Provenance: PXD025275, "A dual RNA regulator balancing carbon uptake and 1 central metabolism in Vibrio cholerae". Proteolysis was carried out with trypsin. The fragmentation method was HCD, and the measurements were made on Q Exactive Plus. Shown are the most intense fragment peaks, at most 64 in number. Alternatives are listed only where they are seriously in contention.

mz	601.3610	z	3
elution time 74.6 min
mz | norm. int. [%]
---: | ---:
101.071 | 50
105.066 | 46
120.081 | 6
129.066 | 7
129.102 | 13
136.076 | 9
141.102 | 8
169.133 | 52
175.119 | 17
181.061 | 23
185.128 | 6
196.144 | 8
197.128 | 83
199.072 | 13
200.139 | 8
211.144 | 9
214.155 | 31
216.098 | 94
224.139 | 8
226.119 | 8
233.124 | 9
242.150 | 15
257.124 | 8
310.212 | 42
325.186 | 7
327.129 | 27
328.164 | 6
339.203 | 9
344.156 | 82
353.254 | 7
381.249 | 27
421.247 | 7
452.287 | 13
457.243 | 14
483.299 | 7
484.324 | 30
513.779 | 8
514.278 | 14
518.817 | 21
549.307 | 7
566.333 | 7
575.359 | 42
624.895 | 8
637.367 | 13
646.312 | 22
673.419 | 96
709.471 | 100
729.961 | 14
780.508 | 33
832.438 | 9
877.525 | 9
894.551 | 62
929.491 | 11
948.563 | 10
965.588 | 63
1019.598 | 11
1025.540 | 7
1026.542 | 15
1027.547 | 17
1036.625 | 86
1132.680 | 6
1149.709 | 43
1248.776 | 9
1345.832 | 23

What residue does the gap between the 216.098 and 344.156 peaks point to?
A residue mass of 128.059, that of glutamine (Q), matches the observed gap of 128.058.

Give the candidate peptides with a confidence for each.
SQQLPVIAANAPKPIVR
Conf.: 99%

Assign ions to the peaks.
| m/z | ion |
|---|---|
| 101.071 | imm Q |
| 169.133 | int(PV-CO) |
| 175.119 | y1+ |
| 185.128 | int(IA) |
| 197.128 | int(PV) |
| 199.072 | b2-NH3+ |
| 211.144 | int(LP) |
| 214.155 | int(QL-CO) |
| 216.098 | b2+ |
| 242.150 | int(QL) |
| 257.124 | int(QQ) |
| 310.212 | int(LPV) |
| 327.129 | b3-NH3+ |
| 328.164 | int(AANA) |
| 339.203 | int(QLP) |
| 344.156 | b3+ |
| 381.249 | int(PVIA) |
| 452.287 | int(PVIAA) |
| 457.243 | b4+ |
| 483.299 | y9++ |
| 484.324 | y4+ |
| 518.817 | y10++ |
| 566.333 | int(PVIAAN) |
| 575.359 | y11++ |
| 624.895 | y12++ |
| 673.419 | y13++ |
| 709.471 | y6+ |
| 729.961 | y14++ |
| 780.508 | y7+ |
| 877.525 | y8-NH3+ |
| 894.551 | y8+ |
| 948.563 | y9-NH3+ |
| 965.588 | y9+ |
| 1019.598 | y10-NH3+ |
| 1036.625 | y10+ |
| 1132.680 | y11-NH3+ |
| 1149.709 | y11+ |
| 1248.776 | y12+ |
| 1345.832 | y13+ |

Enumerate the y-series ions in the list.
y1, y4, y6, y7, y8, y9, y10, y11, y12, y13 and y14.